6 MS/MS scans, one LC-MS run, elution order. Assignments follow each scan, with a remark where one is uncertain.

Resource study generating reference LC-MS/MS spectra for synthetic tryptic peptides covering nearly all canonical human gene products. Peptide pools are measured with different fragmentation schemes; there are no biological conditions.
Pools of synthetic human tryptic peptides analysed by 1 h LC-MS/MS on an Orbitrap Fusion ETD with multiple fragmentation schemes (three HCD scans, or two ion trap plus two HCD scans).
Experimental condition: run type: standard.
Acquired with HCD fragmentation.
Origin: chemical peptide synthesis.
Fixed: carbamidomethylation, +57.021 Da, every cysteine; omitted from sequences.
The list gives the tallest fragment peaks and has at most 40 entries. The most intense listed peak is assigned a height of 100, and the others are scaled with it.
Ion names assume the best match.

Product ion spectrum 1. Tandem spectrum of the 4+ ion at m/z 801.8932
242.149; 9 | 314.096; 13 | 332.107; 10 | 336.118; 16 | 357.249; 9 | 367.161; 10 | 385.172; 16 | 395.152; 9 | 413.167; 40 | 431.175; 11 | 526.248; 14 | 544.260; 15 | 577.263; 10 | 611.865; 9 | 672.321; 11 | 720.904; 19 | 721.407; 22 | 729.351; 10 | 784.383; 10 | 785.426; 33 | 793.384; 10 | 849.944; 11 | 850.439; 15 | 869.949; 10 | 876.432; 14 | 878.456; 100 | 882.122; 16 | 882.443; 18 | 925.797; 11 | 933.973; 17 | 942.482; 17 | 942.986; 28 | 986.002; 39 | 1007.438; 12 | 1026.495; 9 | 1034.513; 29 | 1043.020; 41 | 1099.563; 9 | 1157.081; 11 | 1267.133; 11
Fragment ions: 242.149 -> int LQ, 314.096 -> b3-H2O, 332.107 -> b3, 336.118 -> int GYD, 357.249 -> y3, 413.167 -> b4-H2O, 431.175 -> b4, 526.248 -> b5-H2O, 544.260 -> b5, 611.865 -> y11++, 672.321 -> b6, 720.904 -> y13++, 721.407 -> y13++ isotope, 729.351 -> b7, 785.426 -> y14++, 849.944 -> y15++, 850.439 -> y15++ isotope, 869.949 -> y16-NH3++, 878.456 -> y16++, 933.973 -> y17-NH3++, 942.482 -> y17++, 942.986 -> y17++ isotope, 986.002 -> y18++, 1007.438 -> b9, 1034.513 -> y19-NH3++, 1043.020 -> y19++, 1099.563 -> y20++, 1157.081 -> y21++, 1267.133 -> y23++
ID: EDSVLQGYDINSQGEESMGNAEPLRKPIK 99%
Precursor error: +1.0 ppm | Intensity explained: 82%

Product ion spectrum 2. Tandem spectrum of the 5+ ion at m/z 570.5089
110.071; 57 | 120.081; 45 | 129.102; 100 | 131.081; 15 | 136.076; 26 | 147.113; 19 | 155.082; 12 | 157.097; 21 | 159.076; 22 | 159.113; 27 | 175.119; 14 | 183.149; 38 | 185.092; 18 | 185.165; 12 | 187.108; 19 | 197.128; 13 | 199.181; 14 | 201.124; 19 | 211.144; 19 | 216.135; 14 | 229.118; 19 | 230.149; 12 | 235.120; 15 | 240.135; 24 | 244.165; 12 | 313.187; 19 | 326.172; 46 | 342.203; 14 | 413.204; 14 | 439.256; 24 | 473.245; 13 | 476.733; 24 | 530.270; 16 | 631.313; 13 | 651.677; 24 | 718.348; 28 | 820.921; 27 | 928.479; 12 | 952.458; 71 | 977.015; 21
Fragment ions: 110.071 -> immonium H, 131.081 -> a2, 155.082 -> int GP, 157.097 -> int SP-CO, 159.076 -> b2, 159.113 -> int SV-CO, 175.119 -> y1, 183.149 -> int PL-CO, 185.092 -> int SP, 187.108 -> int SV, 201.124 -> int SL, 211.144 -> int PL, 216.135 -> int SK, 229.118 -> int LD, 230.149 -> a3, 235.120 -> int PH, 240.135 -> b3-H2O, 313.187 -> int PSK, 326.172 -> int PLD, 342.203 -> int LDL, 413.204 -> int SPLD, 439.256 -> int PLDL, 473.245 -> y5, 476.733 -> y10++, 530.270 -> y6, 631.313 -> y7, 651.677 -> y20+++, 718.348 -> y8, 820.921 -> y17++, 928.479 -> y19++, 952.458 -> y10, 977.015 -> y20++
ID: ASVSPLDLLPSKSTASLTKPHSTGPGSGR 90%
Precursor error: -0.3 ppm | Intensity explained: 75%

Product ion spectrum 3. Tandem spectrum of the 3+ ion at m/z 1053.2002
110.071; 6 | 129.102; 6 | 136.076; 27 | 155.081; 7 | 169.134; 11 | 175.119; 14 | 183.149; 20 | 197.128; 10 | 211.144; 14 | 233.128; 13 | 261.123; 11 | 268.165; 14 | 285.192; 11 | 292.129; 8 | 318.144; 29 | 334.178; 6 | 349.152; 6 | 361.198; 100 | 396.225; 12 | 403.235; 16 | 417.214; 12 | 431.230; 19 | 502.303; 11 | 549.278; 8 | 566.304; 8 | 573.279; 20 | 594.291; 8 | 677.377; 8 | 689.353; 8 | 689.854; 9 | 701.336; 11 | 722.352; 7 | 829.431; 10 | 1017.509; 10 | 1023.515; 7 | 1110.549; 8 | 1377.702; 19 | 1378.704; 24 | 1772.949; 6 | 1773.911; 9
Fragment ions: 110.071 -> immonium H, 136.076 -> immonium Y, 155.081 -> int PG, 169.134 -> a2, 175.119 -> y1, 183.149 -> int PL-CO, 197.128 -> b2, 211.144 -> int PL, 233.128 -> int PY-CO, 261.123 -> int PY, 268.165 -> int PLG, 292.129 -> int YQ, 318.144 -> int PYG, 334.178 -> int YGL, 349.152 -> int YQG, 361.198 -> y2, 396.225 -> int PLGQ, 417.214 -> b4, 431.230 -> int PYGL, 549.278 -> int PGLSGH, 573.279 -> y4, 594.291 -> int PYGLY, 689.353 -> y12++, 689.854 -> y12++ isotope, 701.336 -> y5, 722.352 -> int PYGLYQ, 829.431 -> y6, 1023.515 -> y8, 1110.549 -> y9, 1377.702 -> y12, 1378.704 -> y12 isotope
ID: VPYGLYQGYGSTVPLGQPGLSGHKQPDWR 90%
Precursor error: +0.2 ppm | Intensity explained: 85%

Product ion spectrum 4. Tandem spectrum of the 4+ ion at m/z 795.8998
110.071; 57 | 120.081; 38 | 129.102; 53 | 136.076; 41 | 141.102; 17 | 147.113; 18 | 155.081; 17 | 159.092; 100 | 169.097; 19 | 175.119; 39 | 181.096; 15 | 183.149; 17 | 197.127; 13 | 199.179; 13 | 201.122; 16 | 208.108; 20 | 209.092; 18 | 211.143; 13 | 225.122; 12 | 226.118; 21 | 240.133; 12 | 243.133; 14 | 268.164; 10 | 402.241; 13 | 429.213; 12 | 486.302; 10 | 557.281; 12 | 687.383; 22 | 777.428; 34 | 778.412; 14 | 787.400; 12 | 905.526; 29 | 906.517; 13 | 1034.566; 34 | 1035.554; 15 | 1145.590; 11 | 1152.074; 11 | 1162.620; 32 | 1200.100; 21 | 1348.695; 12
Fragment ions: 110.071 -> immonium H, 136.076 -> immonium Y, 159.092 -> immonium W, 175.119 -> y1, 208.108 -> b2-H2O, 209.092 -> b2-NH3, 226.118 -> b2, 402.241 -> y4, 557.281 -> int PPPQH, 687.383 -> y7, 1200.100 -> y22++
ID: QPPPPQHPGPYQERIWVGGEGWGEVGGLR 60%; else another sequence or form 40%

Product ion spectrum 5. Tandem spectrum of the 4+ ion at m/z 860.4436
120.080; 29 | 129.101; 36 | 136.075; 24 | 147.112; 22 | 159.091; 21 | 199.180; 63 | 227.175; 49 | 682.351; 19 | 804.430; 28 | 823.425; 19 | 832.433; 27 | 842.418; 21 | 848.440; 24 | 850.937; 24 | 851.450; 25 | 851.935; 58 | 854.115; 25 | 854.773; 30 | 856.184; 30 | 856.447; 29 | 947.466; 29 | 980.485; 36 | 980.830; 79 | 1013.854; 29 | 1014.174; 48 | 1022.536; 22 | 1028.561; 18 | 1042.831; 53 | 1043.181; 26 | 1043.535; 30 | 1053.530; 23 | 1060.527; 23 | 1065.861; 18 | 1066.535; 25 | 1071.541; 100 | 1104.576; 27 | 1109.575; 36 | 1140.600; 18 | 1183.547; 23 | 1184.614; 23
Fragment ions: 120.080 -> immonium F, 129.101 -> y1-H2O, 136.075 -> immonium Y, 147.112 -> y1, 159.091 -> immonium W, 199.180 -> a2, 227.175 -> b2, 851.935 -> b15++, 856.184 -> p-NH3++++, 947.466 -> y23+++, 980.485 -> y24+++, 1028.561 -> b10, 1060.527 -> b27+++, 1071.541 -> y27+++, 1183.547 -> y9
ID: ILSSVVAETQRPYEEALLQKMWESQDFLK 90%
Precursor error: -2.6 ppm | Intensity explained: 44%

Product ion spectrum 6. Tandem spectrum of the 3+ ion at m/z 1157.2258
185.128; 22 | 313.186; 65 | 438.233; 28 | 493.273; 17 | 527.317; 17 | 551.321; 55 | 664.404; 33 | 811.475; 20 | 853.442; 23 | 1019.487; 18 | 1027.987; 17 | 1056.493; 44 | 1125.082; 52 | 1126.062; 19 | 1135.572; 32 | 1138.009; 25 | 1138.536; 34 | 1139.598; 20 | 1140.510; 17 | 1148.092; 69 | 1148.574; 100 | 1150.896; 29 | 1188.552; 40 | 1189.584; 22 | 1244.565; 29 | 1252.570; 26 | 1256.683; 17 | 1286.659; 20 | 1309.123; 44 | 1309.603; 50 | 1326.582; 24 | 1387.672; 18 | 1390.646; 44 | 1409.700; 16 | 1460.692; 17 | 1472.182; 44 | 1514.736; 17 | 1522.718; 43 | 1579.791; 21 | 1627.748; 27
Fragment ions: 185.128 -> b2, 313.186 -> b3, 527.317 -> b5, 853.442 -> b7, 1027.987 -> y17++, 1056.493 -> y18++, 1138.009 -> y19++, 1140.510 -> y8, 1188.552 -> y20++, 1252.570 -> y21++, 1309.123 -> y22++, 1326.582 -> y10, 1390.646 -> y23++, 1472.182 -> y24++, 1522.718 -> y25++
ID: AIQITYYLQTYGSATQDLIGEKWENEFCK 90%
Precursor error: +0.2 ppm | Intensity explained: 39%